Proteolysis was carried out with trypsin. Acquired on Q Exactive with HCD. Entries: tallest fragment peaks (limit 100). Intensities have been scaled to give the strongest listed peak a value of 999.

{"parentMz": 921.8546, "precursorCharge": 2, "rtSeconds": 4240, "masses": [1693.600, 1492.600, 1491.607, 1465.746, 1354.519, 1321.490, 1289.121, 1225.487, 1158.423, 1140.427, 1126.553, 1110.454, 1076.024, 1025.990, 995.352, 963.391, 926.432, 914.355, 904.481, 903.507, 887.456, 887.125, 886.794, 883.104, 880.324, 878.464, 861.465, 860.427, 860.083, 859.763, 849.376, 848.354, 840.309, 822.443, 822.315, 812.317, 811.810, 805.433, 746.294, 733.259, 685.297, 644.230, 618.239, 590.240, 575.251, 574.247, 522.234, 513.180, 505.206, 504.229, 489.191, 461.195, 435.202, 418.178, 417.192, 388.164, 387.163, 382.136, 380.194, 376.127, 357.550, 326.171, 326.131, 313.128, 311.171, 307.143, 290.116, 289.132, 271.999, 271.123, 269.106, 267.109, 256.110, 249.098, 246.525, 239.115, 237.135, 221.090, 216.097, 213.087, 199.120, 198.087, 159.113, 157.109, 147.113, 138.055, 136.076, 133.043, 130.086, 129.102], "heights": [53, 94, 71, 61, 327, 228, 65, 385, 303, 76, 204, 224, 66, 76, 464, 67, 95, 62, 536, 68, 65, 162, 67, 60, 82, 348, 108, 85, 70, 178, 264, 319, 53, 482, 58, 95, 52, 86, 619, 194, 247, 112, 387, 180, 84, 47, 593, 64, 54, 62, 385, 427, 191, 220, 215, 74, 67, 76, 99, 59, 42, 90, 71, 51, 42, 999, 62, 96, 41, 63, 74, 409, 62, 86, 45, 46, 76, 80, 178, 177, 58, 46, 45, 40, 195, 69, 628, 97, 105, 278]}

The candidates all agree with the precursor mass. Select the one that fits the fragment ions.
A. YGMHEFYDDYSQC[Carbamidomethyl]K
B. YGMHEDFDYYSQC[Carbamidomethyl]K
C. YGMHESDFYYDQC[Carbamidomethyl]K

Answer: B (YGMHEDFDYYSQC[Carbamidomethyl]K). b and y ions matched: 15 for A, 21 for B and 11 for C.

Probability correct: 99%
Fragment ions:
  129.102 y1-H2O
  130.086 y1-NH3
  133.043 imm. C(cam)
  136.076 imm. Y
  147.113 y1
  198.087 internal-SQ-H2O
  216.097 internal-SQ
  221.090 b2
  239.115 internal-HE-CO
  249.098 internal-HE-H2O
  267.109 internal-HE
  269.106 internal-MH
  289.132 y2-H2O
  290.116 y2-NH3
  307.143 y2
  376.127 internal-SQC[Carbamidomethyl]
  382.136 internal-HED
  417.192 y3-H2O
  418.178 y3-NH3
  435.202 y3
  461.195 a4
  489.191 b4
  504.229 y4-H2O
  505.206 y4-NH3
  522.234 y4
  590.240 a5
  618.239 b5
  685.297 y5
  733.259 b6
  746.294 y11(2+)
  811.810 y12(2+)
  812.317 y12(2+) iso1
  840.309 b13-NH3(2+)
  848.354 y6
  880.324 b7
  963.391 y7
  995.352 b8
  1110.454 y8
  1140.427 b9-H2O
  1158.423 b9
  1225.487 y9
  1321.490 b10
  1354.519 y10
  1491.607 y11
  1492.600 y11 iso1